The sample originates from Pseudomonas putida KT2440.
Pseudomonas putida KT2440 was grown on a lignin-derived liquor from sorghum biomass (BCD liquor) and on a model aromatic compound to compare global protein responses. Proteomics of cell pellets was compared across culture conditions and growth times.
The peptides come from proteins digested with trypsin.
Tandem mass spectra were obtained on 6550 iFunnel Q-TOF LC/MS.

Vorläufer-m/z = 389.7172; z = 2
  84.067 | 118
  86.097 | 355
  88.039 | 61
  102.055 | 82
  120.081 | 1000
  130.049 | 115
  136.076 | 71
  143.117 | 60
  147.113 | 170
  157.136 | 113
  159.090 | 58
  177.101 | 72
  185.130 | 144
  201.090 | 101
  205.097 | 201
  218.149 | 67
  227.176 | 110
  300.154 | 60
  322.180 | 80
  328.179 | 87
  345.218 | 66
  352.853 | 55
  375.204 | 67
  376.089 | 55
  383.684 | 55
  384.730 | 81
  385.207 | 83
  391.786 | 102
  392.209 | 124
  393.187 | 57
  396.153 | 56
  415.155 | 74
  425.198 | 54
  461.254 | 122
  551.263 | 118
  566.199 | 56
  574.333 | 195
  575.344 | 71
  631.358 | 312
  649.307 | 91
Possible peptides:
1. FGLGWAK	90%
Calculated monoisotopic mass: 777.4174 Da
Backbone bonds with an ion: 6 of 6
Residues whose order the peaks leave open: none
Labelled peaks: F immonium = 120.08 | L/I immonium = 86.10 | y6 = 631.36 | b2 = 205.10 | y5 = 574.33 | y1 = 147.11 | y4 = 461.25 | a2 = 177.10 | b4 = 375.20 | y2 = 218.15 | W immonium = 159.09